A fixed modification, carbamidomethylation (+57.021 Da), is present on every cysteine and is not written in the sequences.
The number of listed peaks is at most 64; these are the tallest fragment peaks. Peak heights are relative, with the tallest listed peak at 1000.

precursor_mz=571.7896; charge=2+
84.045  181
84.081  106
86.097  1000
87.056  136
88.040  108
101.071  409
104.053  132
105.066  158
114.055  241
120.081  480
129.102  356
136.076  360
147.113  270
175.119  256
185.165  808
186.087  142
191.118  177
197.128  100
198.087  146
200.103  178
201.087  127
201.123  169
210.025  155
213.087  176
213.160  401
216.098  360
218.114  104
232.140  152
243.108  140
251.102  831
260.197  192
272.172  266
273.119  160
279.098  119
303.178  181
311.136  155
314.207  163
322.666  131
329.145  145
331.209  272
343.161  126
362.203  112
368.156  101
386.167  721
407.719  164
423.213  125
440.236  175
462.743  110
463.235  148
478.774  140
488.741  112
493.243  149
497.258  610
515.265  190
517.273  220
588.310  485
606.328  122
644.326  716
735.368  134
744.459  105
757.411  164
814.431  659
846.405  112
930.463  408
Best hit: (ac)-ASQGLFGHAGR [secure]
Mods: acetylation on the N-terminus
Molecular formula: C49H75N17O15
Calculated monoisotopic mass: 1141.5629 Da
Mass error: +1.6 ppm
Explained intensity: 49%
From protein: Adhesion regulating molecule 1 (PLOB_00001337, A0ABN8Q341)
Location: 2-12
Organism: Porites lobata
Measured neutral mass: 1141.565 Da
Order taken from the database: none
Peaks accounted for: imm. Q-17 (84.05); imm. L/I (86.10); imm. Q (101.07); b1 (114.06); imm. F (120.08); y1 (175.12); int(QG) (186.09); int(SQ-18) (198.09); b2 (201.09); int(SQ) (216.10); y2 (232.14); int(SQG) (273.12); y3 (303.18); b3-18 (311.14); y6^2+ (322.67); b3 (329.15); b4-18 (368.16); b4 (386.17); y8^2+ (407.72); y4-17 (423.21); y4 (440.24); y9-17^2+ (463.24); y5 (497.26); y10^2+ (515.27); y6 (644.33); y7 (757.41); y8 (814.43)
Likely co-fragmented peptide: DYQELMNTK, 2+, precursor 571.26. Ions: y1 (147.11); b2 (279.10); y3 (362.20); y4 (493.24); y5 (606.33); y6 (735.37)

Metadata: Taxon: Porites lobata. Coral host S9 fraction in 6 M urea, centrifuged to remove zooxanthellae; reduced, alkylated, trypsin-digested; nanoLC C18 (5-35% acetonitrile, 90 min) on Q Exactive, top-20 DDA, triplicate injections, QC every 5th injection. Sample conditions: material: coral fragment; extract: host S9 post-mitochondrial protein fraction, tryptic digest. Digest: trypsin. Instrument = Q Exactive; fragmentation = HCD.